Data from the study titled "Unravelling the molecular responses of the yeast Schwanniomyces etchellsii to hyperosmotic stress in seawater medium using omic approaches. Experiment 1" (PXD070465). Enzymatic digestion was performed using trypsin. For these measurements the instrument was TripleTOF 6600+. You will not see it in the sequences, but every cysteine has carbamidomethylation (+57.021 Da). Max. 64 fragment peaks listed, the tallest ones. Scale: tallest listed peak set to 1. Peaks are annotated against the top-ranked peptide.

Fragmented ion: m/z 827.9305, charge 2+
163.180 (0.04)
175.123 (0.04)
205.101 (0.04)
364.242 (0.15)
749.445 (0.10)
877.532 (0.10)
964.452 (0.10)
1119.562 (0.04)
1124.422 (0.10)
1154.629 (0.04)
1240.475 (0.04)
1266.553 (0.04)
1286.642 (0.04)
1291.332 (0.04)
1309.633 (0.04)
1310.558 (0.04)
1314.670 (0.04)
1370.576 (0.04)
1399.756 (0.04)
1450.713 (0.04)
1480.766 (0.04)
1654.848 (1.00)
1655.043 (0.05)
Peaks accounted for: 749.445 y7, 877.532 y8 +K, 205.101 b2 +GF, 1286.642 b12, 1480.766 b14 +GH
Sequence: GFEDSLEKGPLIGHR
Conf.: high
PTMs: none | Formula: C73H115N21O23 | Calculated mass: 1653.8475 Da | Precursor mass error: -0.6 ppm | Cleavages seen: 5 of 14 | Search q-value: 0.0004